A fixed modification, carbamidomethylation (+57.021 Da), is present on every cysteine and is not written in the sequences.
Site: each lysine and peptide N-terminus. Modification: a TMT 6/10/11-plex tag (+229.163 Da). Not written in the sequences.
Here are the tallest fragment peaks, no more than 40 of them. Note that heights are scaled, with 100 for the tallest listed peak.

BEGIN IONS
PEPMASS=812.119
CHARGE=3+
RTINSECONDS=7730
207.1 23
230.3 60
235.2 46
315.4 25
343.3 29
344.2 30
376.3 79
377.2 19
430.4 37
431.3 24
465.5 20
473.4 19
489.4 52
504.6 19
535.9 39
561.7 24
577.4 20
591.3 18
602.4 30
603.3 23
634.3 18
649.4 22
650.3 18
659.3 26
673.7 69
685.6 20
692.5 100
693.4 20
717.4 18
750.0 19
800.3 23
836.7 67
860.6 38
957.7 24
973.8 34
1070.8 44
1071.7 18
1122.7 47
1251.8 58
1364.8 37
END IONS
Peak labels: a1 (315.4); b1 (343.3); y1 (376.3); y1 13C (377.2); b2 (430.4); y2 (489.4); b7^2+ (504.6); b3 (577.4); y3 (602.4); y4 (673.7); b4 (692.5); b4 13C (693.4); b12^2+ (800.3); y5 (836.7); b6 (860.6); y6 (973.8); y7 (1070.8); y7 13C (1071.7); b8 (1122.7); b9 (1251.8); b10 (1364.8)
Top hit: LSFDPAFDELPHYALLK
Match confidence: 0.99
Lower-ranked matches: none
Bond coverage: 15 of 16; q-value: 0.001; Organism: Homo sapiens; Precursor neutral mass: 2433.335 Da; Specificity: one end was not made by the enzyme

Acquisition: The biological material was derived from Homo sapiens. Digestion was done with trypsin. Run on Orbitrap Fusion, fragmented with HCD. The fragment scans are low resolution (about ±0.5 m/z).